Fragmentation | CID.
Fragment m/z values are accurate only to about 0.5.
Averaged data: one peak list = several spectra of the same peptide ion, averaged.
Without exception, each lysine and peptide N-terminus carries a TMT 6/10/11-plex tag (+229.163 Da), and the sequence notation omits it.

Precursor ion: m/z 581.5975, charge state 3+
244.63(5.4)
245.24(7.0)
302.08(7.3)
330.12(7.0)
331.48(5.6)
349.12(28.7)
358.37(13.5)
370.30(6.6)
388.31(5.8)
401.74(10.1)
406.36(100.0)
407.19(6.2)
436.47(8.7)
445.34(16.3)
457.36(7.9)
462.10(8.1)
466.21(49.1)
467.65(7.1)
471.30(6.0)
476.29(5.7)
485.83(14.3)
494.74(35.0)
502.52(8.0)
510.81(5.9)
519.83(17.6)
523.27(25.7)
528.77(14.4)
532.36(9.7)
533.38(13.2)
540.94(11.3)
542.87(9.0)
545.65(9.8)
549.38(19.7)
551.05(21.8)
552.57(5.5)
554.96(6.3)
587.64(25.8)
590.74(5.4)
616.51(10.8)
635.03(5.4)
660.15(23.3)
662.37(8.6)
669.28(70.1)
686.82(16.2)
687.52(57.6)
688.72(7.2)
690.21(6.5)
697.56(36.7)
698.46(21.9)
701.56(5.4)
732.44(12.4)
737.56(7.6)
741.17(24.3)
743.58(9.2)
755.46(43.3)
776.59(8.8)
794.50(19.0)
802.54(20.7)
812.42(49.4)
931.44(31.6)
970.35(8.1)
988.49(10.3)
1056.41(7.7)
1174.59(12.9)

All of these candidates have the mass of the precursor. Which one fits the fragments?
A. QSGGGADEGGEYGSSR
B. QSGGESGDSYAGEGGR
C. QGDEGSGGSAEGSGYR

Chosen: A (QSGGGADEGGEYGSSR). Matched b and y ions stand at 17 for A, 4 for B and 3 for C.

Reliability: 99%
Peak annotations: 406.36 y4, 698.46 y6, 755.46 y7, 812.42 y8, 471.30 y9++, 1056.41 y10, 528.77 y10++, 358.37 b1, 445.34 b2, 502.52 b3, 616.51 b5, 687.52 b6, 802.54 b7, 931.44 b8, 466.21 b8++, 988.49 b9, 494.74 b9++, 523.27 b10++, 1174.59 b11, 669.28 b12++, 245.24 y2-NH3, 388.31 y4-H2O, 794.50 y8-H2O, 519.83 y10-H2O++, 457.36 b8-H2O++, 485.83 b9-H2O++, 732.44 b14-H2O++, 407.19 y4 M+1